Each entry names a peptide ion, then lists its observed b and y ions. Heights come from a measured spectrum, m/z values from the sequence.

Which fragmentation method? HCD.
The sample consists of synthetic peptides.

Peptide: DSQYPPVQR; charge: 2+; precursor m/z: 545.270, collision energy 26
(596.352,100) y(5)
(759.415,23) y(6)
(331.125,19) b(3)
(494.188,12) b(4)
(298.679,10) y(5)^2
(499.299,7) y(4)
(203.066,3) b(2)
(303.178,2) y(2)
(887.473,2) y(7)
(175.119,1) y(1)
(380.211,1) y(6)^2
(444.240,1) y(7)^2

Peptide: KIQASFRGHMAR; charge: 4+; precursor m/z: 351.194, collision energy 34
(516.761,100) y(9)^2
(580.791,77) y(10)^2
(481.243,64) y(8)^2
(175.119,63) y(1)
(377.197,47) y(3)
(246.156,43) y(2)
(437.727,25) y(7)^2
(571.277,20) y(5)
(321.164,7) y(8)^3
(364.193,7) y(6)^2
(257.631,5) y(4)^2
(514.255,5) y(4)
(242.186,4) b(2)
(286.142,4) y(5)^2
(189.102,3) y(3)^2
(344.843,3) y(9)^3
(370.245,3) b(3)
(292.154,2) y(7)^3
(513.286,2) b(9)^2
(416.245,1) b(7)^2
(441.282,1) b(4)

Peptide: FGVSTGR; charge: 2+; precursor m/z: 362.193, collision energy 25
(420.220,100) y(4)
(576.310,86) y(6)
(519.289,42) y(5)
(205.097,41) b(2)
(333.188,14) y(3)
(260.148,4) y(5)^2
(304.166,4) b(3)
(175.119,3) y(1)
(232.140,3) y(2)

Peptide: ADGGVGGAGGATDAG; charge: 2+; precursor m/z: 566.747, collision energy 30
(986.417,100) b(13)
(147.076,85) y(2)
(187.071,71) b(2)
(400.183,59) b(5)
(301.114,45) b(4)
(770.343,40) b(11)
(699.306,39) b(10)
(585.263,36) b(8)
(244.093,28) b(3)
(262.103,28) y(3)
(733.311,19) y(10)
(363.151,17) y(4)
(514.226,16) b(7)
(548.231,14) y(7)
(642.284,12) b(9)
(871.390,12) b(12)
(457.204,9) b(6)

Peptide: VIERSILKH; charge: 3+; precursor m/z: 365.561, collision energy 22
(498.303,100) b(4)
(441.761,99) y(7)^2
(156.077,34) y(1)
(213.160,8) b(2)
(811.504,5) b(7)
(397.256,4) y(3)
(377.240,3) y(6)^2
(284.172,2) y(2)
(585.336,2) b(5)
(698.420,1) b(6)

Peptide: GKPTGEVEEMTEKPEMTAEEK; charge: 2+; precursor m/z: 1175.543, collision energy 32
(1082.985,100) y(19)^2
(934.419,77) y(8)
(1062.514,24) y(9)
(1292.604,20) y(11)
(577.283,17) y(5)
(1681.729,17) y(14)
(1423.644,16) y(12)
(476.235,15) y(4)
(669.357,13) b(7)
(708.323,13) y(6)
(1416.667,13) b(13)
(276.155,12) y(2)
(1552.687,12) y(13)
(186.124,11) b(2)
(570.288,11) b(6)
(927.442,11) b(9)
(1058.482,11) b(10)
(1191.556,11) y(10)
(405.198,9) y(3)
(983.935,9) y(17)^2
(1102.490,9) b(20)^2
(1288.573,9) b(12)
(1780.798,9) y(15)
(798.399,8) b(8)
(1037.969,8) b(19)^2
(837.366,5) y(7)
(1159.530,5) b(11)
(147.113,4) y(1)
(890.903,4) y(15)^2
(1034.458,4) y(18)^2
(1147.032,4) y(20)^2
(1966.862,4) y(17)
(384.224,3) b(4)
(441.246,3) b(5)
(1642.763,3) b(15)
(1773.803,3) b(16)
(283.176,1) b(3)
(937.929,1) b(17)^2
(955.424,1) y(16)^2
(973.448,1) b(18)^2
(1909.841,1) y(16)